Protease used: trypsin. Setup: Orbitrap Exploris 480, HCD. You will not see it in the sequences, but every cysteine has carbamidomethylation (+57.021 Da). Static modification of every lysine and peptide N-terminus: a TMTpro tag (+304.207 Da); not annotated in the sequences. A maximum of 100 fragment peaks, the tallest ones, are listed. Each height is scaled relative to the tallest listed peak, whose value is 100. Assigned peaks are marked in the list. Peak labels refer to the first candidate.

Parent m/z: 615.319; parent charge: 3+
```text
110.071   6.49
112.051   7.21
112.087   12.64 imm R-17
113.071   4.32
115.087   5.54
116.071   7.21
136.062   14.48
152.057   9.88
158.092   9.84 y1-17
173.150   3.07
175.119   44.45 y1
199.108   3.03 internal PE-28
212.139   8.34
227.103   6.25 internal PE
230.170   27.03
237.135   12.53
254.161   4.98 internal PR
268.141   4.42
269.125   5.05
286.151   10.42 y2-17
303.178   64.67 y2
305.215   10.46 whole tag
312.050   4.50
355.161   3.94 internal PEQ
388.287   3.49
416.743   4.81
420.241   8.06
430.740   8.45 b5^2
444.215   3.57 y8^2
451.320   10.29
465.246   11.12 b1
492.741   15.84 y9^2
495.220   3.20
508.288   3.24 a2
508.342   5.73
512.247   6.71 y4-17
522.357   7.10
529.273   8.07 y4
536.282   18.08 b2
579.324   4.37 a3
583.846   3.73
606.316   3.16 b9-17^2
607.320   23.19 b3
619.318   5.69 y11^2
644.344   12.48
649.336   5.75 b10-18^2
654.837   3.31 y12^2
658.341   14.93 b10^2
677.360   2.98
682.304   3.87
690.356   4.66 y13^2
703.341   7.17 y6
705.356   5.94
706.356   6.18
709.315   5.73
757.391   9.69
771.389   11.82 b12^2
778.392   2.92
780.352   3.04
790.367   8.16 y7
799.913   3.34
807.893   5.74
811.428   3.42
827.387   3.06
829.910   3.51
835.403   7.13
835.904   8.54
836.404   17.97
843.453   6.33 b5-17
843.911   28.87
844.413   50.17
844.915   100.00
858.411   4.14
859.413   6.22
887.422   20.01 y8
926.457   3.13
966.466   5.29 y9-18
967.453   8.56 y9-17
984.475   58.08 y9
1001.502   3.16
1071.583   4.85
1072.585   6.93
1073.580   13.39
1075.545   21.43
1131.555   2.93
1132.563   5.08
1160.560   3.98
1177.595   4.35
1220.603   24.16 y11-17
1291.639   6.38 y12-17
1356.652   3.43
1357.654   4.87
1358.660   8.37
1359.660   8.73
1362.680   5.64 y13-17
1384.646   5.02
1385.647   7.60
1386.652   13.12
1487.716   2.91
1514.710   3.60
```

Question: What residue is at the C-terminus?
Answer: R, that is, arginine.

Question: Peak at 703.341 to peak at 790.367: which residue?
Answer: The spacing comes out at 87.026. That corresponds to serine (S), residue mass 87.032.

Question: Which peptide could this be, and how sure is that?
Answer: CAAPRPPSSSPEQR (prob. 99%)

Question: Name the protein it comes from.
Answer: Serine/threonine-protein phosphatase 6 regulatory subunit 3 (PPP6R3, Q5H9R7), residues 844 to 857.

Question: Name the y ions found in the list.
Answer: y1, y2, y4, y6, y7, y8, y9, y11, y12 and y13.

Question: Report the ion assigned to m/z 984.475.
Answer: m/z: 984.475 | Ion: y9 | Description: the last 9 residues (PPSSSPEQR), charge 1+